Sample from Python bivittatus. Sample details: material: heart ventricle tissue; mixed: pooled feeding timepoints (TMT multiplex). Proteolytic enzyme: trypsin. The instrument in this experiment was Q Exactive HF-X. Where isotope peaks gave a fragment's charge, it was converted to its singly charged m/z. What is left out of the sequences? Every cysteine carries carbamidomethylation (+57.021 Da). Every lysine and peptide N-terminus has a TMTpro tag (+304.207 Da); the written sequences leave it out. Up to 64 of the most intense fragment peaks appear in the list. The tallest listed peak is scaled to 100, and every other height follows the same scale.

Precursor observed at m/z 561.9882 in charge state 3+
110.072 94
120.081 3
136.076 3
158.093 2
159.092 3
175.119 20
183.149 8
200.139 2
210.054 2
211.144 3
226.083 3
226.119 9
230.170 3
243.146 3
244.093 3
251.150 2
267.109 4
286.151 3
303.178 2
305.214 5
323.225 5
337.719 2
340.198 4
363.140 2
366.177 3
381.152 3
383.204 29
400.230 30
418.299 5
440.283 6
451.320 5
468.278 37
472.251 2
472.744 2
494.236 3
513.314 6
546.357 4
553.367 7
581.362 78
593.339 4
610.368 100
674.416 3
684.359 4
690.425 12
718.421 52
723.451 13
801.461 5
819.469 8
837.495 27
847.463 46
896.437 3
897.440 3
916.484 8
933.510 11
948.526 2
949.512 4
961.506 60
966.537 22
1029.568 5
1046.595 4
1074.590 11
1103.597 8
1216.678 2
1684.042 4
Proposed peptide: YLHENLPIPQR (prob. 99%)
Modifications: only the fixed ones
Calculated monoisotopic mass: 1682.9429 Da
Error: -0.1 ppm
Explained intensity: 91%
Cleavages seen: 10 of 10
From protein: Delta-1-pyrroline-5-carboxylate synthase (ALDH18A1, A0A9F5IJC6)
Location: 823-833
Species: Python bivittatus
Order taken from the database: none
What each peak is: 610.37: y5, 110.07: Imm-H, 581.36: b2, 961.51: b5, 718.42: b3, 847.46: b4, 468.28: b1, 400.23: y3, 383.20: y3-17, 837.50: y7, 966.54: y8, 175.12: y1, 723.45: y6, 690.43: a3, 933.51: a5, 1074.59: b6, 226.12: int. PQ, 183.15: int. LP-28, 819.47: a4, 1103.60: y9, 553.37: a2, 440.28: a1, 513.31: y4, 305.21: whole tag, 1046.60: a6, 593.34: y5-17, 949.51: y8-17, 267.11: int. HE, 226.08: int. EN-18, 136.08: Imm-Y, 381.15: int. HEN, 286.15: y2-17, 211.14: int. LP, 244.09: int. EN, 494.24: int. LHEN, 251.15: int. LH, 948.53: y8-18, 472.25: b5-18^2+, 303.18: y2, 472.74: b5-17^2+, 158.09: y1-17, 1216.68: y10, 363.14: int. HEN-18